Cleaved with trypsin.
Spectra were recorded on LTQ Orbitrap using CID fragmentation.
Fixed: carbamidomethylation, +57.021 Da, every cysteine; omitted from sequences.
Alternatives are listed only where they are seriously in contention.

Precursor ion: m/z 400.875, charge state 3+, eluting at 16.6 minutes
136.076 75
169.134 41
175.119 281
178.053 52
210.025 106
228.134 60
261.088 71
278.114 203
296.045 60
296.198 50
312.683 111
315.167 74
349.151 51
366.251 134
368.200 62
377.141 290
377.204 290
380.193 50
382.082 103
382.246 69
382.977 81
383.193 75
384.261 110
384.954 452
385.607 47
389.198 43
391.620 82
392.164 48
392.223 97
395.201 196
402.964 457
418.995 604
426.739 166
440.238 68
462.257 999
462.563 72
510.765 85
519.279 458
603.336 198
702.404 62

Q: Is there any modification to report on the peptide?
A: No modification to report.

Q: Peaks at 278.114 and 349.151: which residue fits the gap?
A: The interval measures 71.037 and matches alanine (A), residue mass 71.037.

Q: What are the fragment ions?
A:
175.119	y1 +R
440.238	y3 +QH
312.683	y5 2+ +AI
377.204	y6 2+ +E
426.739	y7 2+ +V
462.257	y8 2+ +A
519.279	y9 2+ +N
278.114	b2 +YN
349.151	b3 +A
368.200	y6-H2O 2+
510.765	y9-NH3 2+
261.088	b2-NH3
395.201	prec-NH3 3+
136.076	immonium Y

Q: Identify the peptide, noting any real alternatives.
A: YNAVEAIQHR
Confidence in the match: 0.99

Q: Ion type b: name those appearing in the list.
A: b2 and b3.

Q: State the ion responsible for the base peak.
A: What appears at m/z 462.257 is y8 2+, namely the last 8 residues (AVEAIQHR), charge 2+.